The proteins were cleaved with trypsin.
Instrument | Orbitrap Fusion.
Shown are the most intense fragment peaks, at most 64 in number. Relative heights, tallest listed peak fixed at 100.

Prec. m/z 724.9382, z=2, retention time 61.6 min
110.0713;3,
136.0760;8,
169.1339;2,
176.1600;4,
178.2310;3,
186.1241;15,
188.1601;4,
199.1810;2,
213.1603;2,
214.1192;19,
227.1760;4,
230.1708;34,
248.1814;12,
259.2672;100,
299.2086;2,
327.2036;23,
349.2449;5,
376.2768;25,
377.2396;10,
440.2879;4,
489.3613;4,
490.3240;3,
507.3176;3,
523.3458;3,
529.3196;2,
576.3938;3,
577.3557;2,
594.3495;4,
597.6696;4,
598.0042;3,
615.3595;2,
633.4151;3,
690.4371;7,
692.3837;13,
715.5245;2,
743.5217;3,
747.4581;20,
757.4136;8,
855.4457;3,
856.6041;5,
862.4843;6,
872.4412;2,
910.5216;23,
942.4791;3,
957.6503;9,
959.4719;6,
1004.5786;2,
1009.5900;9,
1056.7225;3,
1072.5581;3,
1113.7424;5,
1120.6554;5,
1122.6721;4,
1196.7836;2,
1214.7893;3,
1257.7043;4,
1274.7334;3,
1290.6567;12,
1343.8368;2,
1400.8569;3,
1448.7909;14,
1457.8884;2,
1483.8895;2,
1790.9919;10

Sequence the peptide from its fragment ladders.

Taking the precursor at m/z 724.9382 with its charge of 2+, we get a neutral mass of 1447.862 Da.

Stepping through the y ions from the C-terminus, beginning from water plus a proton (19.018):
y1 376.2768: +357.2590 = K(+229.16)
y2 489.3613: +113.0845 = L/I
y3 576.3938: +87.0325 = S
y4 633.4151: +57.0213 = G
y5 690.4371: +57.0220 = G
y6 747.4581: +57.0210 = G
y7 910.5216: +163.0635 = Y
y8 1009.5900: +99.0684 = V
y9 1122.6721: +113.0821 = L/I
Interval from the last y ion to the full peptide (MH+): 326.20 = an unresolved gap

b ladder from the N-terminus, baseline proton = 1.007:
b2 214.1192: +213.1119 = a gap (could be G + R, or N + V, in either order)
b3 327.2036: +113.0844 = L/I
b4 440.2879: +113.0843 = L/I

These singly charged ions give only part of the sequence: [gap 213.1119]LLVYGGGSLK(tmt). L is written for L/I.

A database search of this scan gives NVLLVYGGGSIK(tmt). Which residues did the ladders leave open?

The gap of 213.1119 is NV, calculated 213.111.
Whole peptide: calculated 1447.860 Da, measured 1447.862.

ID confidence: 99%
Annotated peaks: 136.0760 -> immonium Y; 186.1241 -> a2; 214.1192 -> b2; 230.1708 -> whole tag; 299.2086 -> a3; 327.2036 -> b3; 376.2768 -> y1; 440.2879 -> b4; 489.3613 -> y2; 576.3938 -> y3; 633.4151 -> y4; 690.4371 -> y5; 747.4581 -> y6; 910.5216 -> y7; 1009.5900 -> y8; 1122.6721 -> y9